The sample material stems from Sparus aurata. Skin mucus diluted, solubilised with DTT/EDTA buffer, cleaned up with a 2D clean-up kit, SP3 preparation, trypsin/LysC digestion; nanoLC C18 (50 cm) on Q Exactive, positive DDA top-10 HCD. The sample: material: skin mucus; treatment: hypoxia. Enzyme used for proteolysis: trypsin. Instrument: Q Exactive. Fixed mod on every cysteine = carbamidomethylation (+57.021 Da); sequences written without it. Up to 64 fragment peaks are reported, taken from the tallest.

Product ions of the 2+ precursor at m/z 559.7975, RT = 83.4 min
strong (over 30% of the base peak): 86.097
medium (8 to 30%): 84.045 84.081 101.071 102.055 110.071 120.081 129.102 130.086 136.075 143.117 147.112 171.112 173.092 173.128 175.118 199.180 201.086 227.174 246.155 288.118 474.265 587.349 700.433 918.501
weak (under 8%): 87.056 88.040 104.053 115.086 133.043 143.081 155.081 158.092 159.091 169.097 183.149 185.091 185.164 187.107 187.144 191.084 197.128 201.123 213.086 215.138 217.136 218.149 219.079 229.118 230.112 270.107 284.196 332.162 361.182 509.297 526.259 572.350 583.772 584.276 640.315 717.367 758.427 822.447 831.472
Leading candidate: AESMLILDAR
Chance of being right: 99%
Formula: C47H83N13O16S; Calculated monoisotopic mass: 1117.5801 Da; Precursor mass error: +0.3 ppm; Intensity explained: 58%; Backbone bonds with an ion: 8 of 9; Protein: Spermatogenesis-associated serine-rich protein 2-like (spats2, A0A671U430); Residues: 285-294; Organism: Sparus aurata; Order not fixed by the main ion series: A1-E2
Peak assignments: 175.118 y1; 246.155 y2; 361.182 y3; 474.265 y4; 587.349 y5; 700.433 y6; 831.472 y7; 918.501 y8; 201.086 b2; 288.118 b3; 158.092 y1-17; 270.107 b3-18; 173.092 a2; 191.084 internal SM-28; 199.180 internal LI-28; 201.123 internal LD-28; 219.079 internal SM; 227.174 internal LI; 229.118 internal LD; 332.162 internal SML; 84.045 imm(E-18); 86.097 imm(L/I); 88.040 imm(D); 102.055 imm(E); 104.053 imm(M)